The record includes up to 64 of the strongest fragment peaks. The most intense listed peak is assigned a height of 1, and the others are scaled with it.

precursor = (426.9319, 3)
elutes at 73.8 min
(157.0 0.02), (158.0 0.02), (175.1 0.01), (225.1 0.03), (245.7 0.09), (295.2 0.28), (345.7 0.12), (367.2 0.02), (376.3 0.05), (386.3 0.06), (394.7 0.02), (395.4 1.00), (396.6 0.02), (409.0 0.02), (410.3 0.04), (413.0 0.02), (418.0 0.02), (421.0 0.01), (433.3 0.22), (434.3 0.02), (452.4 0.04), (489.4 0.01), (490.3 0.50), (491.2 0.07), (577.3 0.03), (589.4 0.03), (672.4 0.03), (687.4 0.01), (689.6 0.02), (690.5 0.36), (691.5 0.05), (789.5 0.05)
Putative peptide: [TMT6plex]-AEFIVGGK[TMT6plex]
Est. probability: 0.90
Runners-up: [TMT6plex]-FLEAVNK[TMT6plex], probability 0.05
Mods: a TMT 6/10/11-plex tag on the N-terminus and a TMT 6/10/11-plex tag on K8
Formula: C54[13C]8H101N11[15N]2O15
Calculated mass: 1277.7749 Da
Precursor mass error: -0.8 ppm
Bonds covered: 5 of 7
Observed mass: 1277.774 Da
Order taken from the database: A1-F3
Identified fragments for the leading candidate:
y3++ 245.7
y4++ 295.2
b4++ 345.7
y1 376.3
b5-H2O++ 386.3
b5++ 395.4
y2 433.3
y2 13C 434.3
b7++ 452.4
y3 490.3
y3 13C 491.2
b3 577.3
y4 589.4
b4-H2O 672.4
b4 690.5
b4 13C 691.5
b5 789.5

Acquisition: The sample was obtained from Homo sapiens. The sample: fraction: 17. The digesting enzyme was trypsin. Fragmentation was carried out by CID, with Orbitrap Fusion Lumos as the instrument. The fragment scans are low resolution (about ±0.5 m/z).